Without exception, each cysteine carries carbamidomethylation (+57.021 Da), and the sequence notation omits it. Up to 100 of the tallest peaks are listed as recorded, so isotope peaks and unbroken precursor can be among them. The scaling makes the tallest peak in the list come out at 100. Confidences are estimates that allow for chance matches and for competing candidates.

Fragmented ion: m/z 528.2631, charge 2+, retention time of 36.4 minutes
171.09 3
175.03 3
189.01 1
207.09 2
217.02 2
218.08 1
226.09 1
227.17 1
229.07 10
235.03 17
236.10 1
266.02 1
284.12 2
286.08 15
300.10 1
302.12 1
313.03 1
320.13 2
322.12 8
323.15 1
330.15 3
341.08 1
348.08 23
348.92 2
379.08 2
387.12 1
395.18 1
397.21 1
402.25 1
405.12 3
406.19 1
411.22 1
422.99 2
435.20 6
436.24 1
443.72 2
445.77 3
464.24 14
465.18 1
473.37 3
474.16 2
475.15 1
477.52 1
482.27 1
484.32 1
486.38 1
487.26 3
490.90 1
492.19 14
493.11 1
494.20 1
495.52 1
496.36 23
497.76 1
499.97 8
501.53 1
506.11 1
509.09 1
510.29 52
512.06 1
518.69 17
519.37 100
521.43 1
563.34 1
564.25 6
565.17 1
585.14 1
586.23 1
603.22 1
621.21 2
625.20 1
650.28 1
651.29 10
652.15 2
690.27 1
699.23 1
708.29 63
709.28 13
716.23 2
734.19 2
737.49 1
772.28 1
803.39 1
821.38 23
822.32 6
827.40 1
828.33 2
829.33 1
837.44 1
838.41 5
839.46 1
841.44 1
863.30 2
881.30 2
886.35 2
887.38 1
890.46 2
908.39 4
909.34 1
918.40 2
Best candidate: M[Oxidation]SLGSELFR, secure
Mods: oxidation on M1 | Theoretical neutral mass: 1054.5117 Da | Precursor mass error: -0.1 ppm | Intensity explained: 61% | Precursor neutral mass: 1054.512 Da | Order taken from the database: none
Fragment annotation: y1 = 175.03, a2 = 207.09, b2 = 235.03, a3 = 320.13, y2 = 322.12, b3-H2O = 330.15, b3 = 348.08, b4 = 405.12, b4+i = 406.19, y3 = 435.20, y3+i = 436.24, a5 = 464.24, b5 = 492.19, b5+i = 493.11, p-H2O^2 = 519.37, y4 = 564.25, y4+i = 565.17, b6 = 621.21, y5 = 651.29, y5+i = 652.15, y6 = 708.29, y6+i = 709.28, b7-H2O = 716.23, b7 = 734.19, y7 = 821.38, y7+i = 822.32, y8 = 908.39, y8+i = 909.34

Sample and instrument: Instrument used: Orbitrap Fusion ETD. Fragmentation used: CID. Low-resolution MS/MS; allow 0.5 m/z on fragment masses. These are synthetic peptides, not a digest.